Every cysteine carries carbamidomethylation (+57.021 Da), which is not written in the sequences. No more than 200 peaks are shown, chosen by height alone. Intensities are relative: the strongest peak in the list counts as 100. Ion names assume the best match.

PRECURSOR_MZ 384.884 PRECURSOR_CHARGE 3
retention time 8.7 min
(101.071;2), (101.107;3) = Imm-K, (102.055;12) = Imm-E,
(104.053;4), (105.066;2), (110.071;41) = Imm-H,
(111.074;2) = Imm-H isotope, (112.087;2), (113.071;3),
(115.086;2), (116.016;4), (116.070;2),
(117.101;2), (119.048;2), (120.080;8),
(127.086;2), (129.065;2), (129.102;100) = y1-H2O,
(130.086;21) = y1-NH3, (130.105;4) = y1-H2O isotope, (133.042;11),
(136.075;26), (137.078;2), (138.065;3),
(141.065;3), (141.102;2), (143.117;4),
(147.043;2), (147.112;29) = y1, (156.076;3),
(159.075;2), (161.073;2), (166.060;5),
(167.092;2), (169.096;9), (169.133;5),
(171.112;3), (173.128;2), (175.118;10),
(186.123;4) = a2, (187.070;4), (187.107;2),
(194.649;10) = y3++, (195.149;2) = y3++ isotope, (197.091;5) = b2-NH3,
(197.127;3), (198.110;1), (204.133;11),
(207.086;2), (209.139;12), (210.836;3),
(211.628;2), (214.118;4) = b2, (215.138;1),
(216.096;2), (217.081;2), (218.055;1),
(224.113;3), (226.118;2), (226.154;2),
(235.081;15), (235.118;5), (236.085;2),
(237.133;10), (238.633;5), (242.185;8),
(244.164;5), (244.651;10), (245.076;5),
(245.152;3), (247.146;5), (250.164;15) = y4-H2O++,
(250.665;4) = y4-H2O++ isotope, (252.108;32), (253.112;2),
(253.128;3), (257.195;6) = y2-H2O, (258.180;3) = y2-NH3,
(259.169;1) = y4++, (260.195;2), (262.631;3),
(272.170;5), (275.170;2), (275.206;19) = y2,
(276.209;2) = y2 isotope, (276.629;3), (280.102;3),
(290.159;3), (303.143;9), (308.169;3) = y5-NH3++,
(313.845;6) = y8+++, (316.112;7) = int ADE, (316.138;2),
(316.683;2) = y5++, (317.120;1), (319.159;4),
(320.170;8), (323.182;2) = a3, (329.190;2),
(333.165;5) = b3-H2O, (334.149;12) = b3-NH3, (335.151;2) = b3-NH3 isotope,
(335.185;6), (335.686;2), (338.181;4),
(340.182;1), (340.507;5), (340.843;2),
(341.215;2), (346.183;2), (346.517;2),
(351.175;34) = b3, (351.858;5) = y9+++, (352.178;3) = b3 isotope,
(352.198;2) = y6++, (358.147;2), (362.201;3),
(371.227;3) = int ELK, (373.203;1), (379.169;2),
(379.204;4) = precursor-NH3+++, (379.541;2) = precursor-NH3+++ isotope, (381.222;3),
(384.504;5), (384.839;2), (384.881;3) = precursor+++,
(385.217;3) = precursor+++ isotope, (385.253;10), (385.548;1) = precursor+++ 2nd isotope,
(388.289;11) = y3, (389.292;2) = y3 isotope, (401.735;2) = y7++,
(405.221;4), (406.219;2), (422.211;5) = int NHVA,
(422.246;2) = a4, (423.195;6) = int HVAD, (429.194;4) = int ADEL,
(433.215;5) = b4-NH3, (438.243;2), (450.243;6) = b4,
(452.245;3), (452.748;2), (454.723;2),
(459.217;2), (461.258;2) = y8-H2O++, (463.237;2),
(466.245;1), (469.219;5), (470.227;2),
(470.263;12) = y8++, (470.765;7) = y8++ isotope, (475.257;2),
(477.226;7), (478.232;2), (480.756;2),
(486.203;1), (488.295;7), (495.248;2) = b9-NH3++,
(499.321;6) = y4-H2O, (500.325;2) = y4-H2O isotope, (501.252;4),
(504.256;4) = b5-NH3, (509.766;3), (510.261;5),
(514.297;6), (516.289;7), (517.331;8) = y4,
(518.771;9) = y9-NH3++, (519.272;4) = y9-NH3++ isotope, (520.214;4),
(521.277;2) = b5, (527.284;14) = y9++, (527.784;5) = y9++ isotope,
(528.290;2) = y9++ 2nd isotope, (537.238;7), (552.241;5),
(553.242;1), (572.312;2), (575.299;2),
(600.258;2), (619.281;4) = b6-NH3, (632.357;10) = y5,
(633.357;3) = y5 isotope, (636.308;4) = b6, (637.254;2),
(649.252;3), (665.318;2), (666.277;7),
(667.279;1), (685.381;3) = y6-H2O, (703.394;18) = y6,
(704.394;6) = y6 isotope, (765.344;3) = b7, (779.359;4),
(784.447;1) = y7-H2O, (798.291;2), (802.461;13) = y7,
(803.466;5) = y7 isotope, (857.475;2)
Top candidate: VNHVADELKK
How sure: near certain
Competing matches: none
Share of listed intensity explained: 53%
Bond coverage: 9 of 9
Protein match: Cytosolic non-specific dipeptidase-like isoform X1 (LOC116307316, A0A6P8J1E9)
Observed mass: 1151.630 Da
Residues the ladder does not order: none

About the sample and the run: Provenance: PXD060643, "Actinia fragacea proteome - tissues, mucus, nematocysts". Source species: Actinia fragacea. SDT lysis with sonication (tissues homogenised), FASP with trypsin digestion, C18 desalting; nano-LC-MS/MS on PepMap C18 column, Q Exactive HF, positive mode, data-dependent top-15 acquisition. Sample conditions: extract: SDT buffer protein extract, trypsin digest. Proteins were cut into peptides with trypsin. The mass spectrometer used for acquisition was Q Exactive HF.